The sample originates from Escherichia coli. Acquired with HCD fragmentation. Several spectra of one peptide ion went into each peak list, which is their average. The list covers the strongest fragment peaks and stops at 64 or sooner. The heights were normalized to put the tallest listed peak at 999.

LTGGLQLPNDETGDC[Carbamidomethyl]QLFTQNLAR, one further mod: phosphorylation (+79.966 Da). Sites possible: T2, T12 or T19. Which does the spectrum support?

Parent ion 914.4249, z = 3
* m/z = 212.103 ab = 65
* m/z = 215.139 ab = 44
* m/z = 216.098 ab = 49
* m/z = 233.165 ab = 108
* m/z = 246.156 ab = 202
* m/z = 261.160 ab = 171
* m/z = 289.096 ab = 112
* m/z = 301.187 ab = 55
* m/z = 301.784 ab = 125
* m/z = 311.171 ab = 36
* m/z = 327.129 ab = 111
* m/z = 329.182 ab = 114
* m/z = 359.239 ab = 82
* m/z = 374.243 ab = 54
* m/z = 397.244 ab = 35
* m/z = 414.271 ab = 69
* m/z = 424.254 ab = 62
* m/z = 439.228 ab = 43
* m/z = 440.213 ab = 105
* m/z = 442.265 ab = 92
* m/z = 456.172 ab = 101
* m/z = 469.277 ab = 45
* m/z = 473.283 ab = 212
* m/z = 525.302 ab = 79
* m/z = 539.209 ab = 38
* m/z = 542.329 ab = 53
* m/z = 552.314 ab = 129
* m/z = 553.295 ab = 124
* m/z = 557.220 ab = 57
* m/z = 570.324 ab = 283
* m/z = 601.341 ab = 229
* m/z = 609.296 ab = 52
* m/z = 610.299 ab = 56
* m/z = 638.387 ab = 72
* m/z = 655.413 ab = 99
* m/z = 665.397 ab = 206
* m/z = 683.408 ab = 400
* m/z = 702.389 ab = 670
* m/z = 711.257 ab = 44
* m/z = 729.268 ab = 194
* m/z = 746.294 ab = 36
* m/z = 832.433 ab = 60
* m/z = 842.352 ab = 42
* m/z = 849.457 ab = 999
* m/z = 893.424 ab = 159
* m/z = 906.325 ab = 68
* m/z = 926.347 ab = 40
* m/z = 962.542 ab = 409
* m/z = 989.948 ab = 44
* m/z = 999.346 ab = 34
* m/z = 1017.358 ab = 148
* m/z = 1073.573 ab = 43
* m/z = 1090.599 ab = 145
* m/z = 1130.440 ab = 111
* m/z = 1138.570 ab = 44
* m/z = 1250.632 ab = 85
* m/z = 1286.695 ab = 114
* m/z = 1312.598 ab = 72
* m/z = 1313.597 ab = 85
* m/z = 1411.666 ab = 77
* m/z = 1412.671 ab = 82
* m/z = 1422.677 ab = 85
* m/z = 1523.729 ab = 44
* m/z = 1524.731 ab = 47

The modification sits at T12, so the peptide is LTGGLQLPNDET[Phospho]GDC[Carbamidomethyl]QLFTQNLAR. Take y6 at 702.389, y7 at 849.457 and y8 at 962.542: this evidence fits T12 and not T19. The fragment evidence, b4 at 329.182, b6 at 570.324 and b7 at 683.408, agrees with T12 but not with T2.

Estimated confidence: almost certain
Ions assigned:
mz,ion
212.103,internal PN
215.139,b2
216.098,internal TGG
233.165,internal LF-CO
246.156,y2
261.160,internal LF
289.096,internal C[Carbamidomethyl]Q
301.187,a4
311.171,b4-H2O
327.129,internal PND
329.182,b4
359.239,y3
414.271,a5
424.254,b5-H2O
440.213,internal LPND
442.265,b5
456.172,internal PNDE
473.283,y4
542.329,a6
552.314,b6-H2O
553.295,b6-NH3
570.324,b6
601.341,y5
655.413,a7
665.397,b7-H2O
683.408,b7
702.389,y6
832.433,y7-NH3
849.457,y7
962.542,y8
1073.573,y9-NH3
1090.599,y9
1138.570,b11
1250.632,y10
1422.677,y12